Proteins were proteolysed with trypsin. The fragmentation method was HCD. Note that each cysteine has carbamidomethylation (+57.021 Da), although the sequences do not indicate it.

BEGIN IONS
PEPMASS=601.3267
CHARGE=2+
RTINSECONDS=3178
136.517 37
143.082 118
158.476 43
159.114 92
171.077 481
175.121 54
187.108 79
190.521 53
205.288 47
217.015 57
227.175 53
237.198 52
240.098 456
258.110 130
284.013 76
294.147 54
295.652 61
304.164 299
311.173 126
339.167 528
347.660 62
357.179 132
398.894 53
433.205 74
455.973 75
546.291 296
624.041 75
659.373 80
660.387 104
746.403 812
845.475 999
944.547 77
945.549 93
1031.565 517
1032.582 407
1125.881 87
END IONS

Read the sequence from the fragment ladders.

The neutral mass calculated from the precursor m/z 601.3267 and charge 2+ is 1200.639 Da.

y ions read from the C-terminal end; the starting point is water plus a proton (19.018):
y1 175.121: +156.103 = R
y2 304.164: +129.043 = E
y3 433.205: +129.041 = E
y4 546.291: +113.086 = L/I
y5 659.373: +113.082 = L/I
y6 746.403: +87.030 = S
y7 845.475: +99.072 = V
y8 944.547: +99.072 = V
y9 1031.565: +87.018 = S
Interval from the last y ion to the full peptide (MH+): 170.08 = Q with the terminal +42.01

b ions, from the N-terminus, starting at a proton (1.007):
b1 171.077: +170.070 = Q with the terminal +42.01
b2 258.110: +87.033 = S
b3 357.179: +99.069 = V

The spectrum is assigned to [+42.0106]-QSVVSLLEER, calculated mass 1200.635 Da. Telling L from I takes more than these masses.

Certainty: confident, 99%
Fragment annotation: 175.121: y1 +R; 304.164: y2 +E; 433.205: y3 +E; 546.291: y4 +L; 659.373: y5 +L; 746.403: y6 +S; 845.475: y7 +V; 944.547: y8 +V; 1031.565: y9 +S; 171.077: b1 +[+42.0106]-Q; 258.110: b2 +S; 357.179: b3 +V; 240.098: b2-18; 339.167: b3-18; 143.082: a1; 159.114: internal-SV-28; 187.108: internal-SV; 227.175: internal-LL